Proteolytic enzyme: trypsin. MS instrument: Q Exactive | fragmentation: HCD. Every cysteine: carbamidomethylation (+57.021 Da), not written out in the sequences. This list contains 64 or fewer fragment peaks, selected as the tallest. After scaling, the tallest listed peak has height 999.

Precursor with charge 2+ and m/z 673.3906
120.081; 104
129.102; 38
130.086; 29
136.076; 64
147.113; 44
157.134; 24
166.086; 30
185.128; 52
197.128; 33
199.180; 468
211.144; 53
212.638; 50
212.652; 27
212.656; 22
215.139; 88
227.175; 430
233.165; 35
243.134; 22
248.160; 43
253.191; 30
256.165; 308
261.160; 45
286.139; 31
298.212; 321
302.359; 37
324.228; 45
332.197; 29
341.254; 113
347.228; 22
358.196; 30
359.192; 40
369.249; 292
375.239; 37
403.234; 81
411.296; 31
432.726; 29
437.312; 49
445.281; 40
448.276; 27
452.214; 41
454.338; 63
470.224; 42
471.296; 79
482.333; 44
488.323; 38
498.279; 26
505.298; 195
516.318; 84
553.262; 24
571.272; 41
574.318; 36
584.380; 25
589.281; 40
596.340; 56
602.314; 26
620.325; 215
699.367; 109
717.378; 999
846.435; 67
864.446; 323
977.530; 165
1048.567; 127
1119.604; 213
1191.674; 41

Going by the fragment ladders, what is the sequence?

The precursor sits at m/z 673.3906 with charge 2+, so the neutral mass is 1344.767 Da.

y series, read from the C-terminus, starting from water plus a proton (19.018):
y1 147.113: +128.095 = K
y2 248.160: +101.047 = T
y3 347.228: +99.068 = V
y4 448.276: +101.048 = T
y5 505.298: +57.022 = G
y6 620.325: +115.027 = a gap consistent with D
y7 717.378: +97.053 = P
y8 864.446: +147.068 = F
y9 977.530: +113.084 = L/I
y10 1048.567: +71.037 = A
y11 1119.604: +71.037 = A
What remains between the final y ion and the whole peptide (MH+)? 226.17 = a gap consistent with L/I + L/I

We read the b series from the N-terminus, starting from a proton (1.007):
b2 227.175: +226.168 = a gap consistent with L/I + L/I
b3 298.212: +71.037 = A
b4 369.249: +71.037 = A
b5 482.333: +113.084 = L/I

The steps fix <226.168>AALFP<115.027>GTVTK, where a mass stands for residues that they leave open. I and L are not distinguished.

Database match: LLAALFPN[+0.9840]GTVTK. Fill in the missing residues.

The gap of 226.168 is LL, calculated 226.168.
The gap of 115.027 is N[+0.9840], calculated 115.027.
Calculated mass 1344.765 Da; observed 1344.767 Da.

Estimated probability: 99%
Explained peaks: 120.081 immonium F, 129.102 y(1)-H2O, 130.086 y(1)-NH3, 147.113 y(1), 157.134 LA-CO internal, 185.128 LA internal, 199.180 a(2), 227.175 b(2), 233.165 LF-CO internal, 248.160 y(2), 256.165 LAA internal, 261.160 LF internal, 298.212 b(3), 332.197 ALF internal, 341.254 a(4), 347.228 y(3), 359.192 y(7)²⁺, 369.249 b(4), 403.234 AALF internal, 432.726 y(8)²⁺, 448.276 y(4), 454.338 a(5), 470.224 PN[+0.9840]GTV internal, 482.333 b(5), 505.298 y(5), 571.272 PN[+0.9840]GTVT internal, 602.314 y(6)-H2O, 620.325 y(6), 699.367 y(7)-H2O, 717.378 y(7), 846.435 y(8)-H2O, 864.446 y(8), 977.530 y(9), 1048.567 y(10), 1119.604 y(11)